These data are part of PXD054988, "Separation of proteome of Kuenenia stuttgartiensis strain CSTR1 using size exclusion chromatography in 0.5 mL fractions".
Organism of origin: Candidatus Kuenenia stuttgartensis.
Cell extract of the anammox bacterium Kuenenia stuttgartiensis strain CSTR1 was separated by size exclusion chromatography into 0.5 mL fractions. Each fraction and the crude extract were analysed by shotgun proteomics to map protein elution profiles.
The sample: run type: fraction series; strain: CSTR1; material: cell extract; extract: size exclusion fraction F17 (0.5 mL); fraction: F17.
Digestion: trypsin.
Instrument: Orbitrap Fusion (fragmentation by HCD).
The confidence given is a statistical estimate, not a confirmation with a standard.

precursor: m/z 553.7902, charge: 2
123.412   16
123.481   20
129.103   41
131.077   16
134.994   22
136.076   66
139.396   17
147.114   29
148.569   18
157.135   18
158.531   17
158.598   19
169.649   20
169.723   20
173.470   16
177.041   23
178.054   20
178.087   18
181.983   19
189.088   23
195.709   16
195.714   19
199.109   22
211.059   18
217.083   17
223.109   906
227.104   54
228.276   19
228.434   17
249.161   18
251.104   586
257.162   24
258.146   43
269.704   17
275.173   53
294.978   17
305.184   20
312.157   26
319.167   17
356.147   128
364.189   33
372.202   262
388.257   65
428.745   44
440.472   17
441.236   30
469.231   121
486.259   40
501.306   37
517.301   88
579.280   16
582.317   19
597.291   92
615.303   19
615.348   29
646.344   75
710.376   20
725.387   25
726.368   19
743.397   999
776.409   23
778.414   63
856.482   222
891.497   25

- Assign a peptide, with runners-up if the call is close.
  SYLPEELQK
ID confidence: very high, 99%
Runners-up: none in contention

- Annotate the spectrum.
  - y1-H2O, 129.103
- imm(Y), 136.076
- y1, 147.114
- int(PE-CO), 199.109
- a2, 223.109
- int(PE), 227.104
- b2, 251.104
- y2-H2O, 257.162
- y2-NH3, 258.146
- y2, 275.173
- int(PEE), 356.147
- b3, 364.189
- y6++, 372.202
- y3, 388.257
- y7++, 428.745
- int(LPEE), 469.231
- y4, 517.301
- int(PEELQ), 597.291
- y5, 646.344
- y6-H2O, 725.387
- y6-NH3, 726.368
- y6, 743.397
- y7, 856.482

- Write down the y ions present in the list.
  y1, y2, y3, y4, y5, y6 and y7.